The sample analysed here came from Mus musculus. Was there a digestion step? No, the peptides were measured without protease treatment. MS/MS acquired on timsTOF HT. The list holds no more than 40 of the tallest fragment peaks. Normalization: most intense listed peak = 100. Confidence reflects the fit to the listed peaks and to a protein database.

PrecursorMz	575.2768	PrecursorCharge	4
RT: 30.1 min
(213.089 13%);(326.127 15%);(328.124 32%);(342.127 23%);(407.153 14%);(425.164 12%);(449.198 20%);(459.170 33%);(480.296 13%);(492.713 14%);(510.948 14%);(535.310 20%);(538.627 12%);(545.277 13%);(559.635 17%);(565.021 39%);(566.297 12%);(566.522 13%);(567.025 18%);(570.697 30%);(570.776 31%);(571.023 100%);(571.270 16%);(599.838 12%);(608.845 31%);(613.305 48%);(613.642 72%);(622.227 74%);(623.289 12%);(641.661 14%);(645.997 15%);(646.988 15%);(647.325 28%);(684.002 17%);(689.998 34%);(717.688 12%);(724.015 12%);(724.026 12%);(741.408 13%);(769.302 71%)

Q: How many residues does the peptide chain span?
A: Residues: 19.

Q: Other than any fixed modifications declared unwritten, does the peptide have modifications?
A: None.

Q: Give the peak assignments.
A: b2-H2O at 213.089, internal MGH at 326.127, y3 at 328.124, b3-H2O at 342.127, y7^2 at 449.198, y4 at 459.170, y8^2 at 492.713, parent-H2O^4 at 570.776, parent-NH3^4 at 571.023, parent-NH3^4 13C at 571.270, y15^3 at 613.305, y15^3 13C at 613.642, y5 at 622.227, y16^3 at 646.988, y16^3 13C at 647.325, y17^3 at 689.998, y6 at 769.302

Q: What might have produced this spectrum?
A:
1. ETETPRPKDFLSKFYMGHD: firm, 99%

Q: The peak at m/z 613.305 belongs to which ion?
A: m/z 613.305 is assigned as y15^3, that is, the last 15 residues (PRPKDFLSKFYMGHD), charge 3+.

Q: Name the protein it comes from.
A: NADH dehydrogenase [ubiquinone] 1 alpha subcomplex subunit 6 (Ndufa6, Q9CQZ5), residues 112 to 130.

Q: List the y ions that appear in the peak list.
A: y3, y4, y5, y6, y7, y8, y15, y16 and y17.

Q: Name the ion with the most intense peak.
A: m/z: 571.023 | Ion: parent-NH3^4 | Description: the whole peptide after loss of ammonia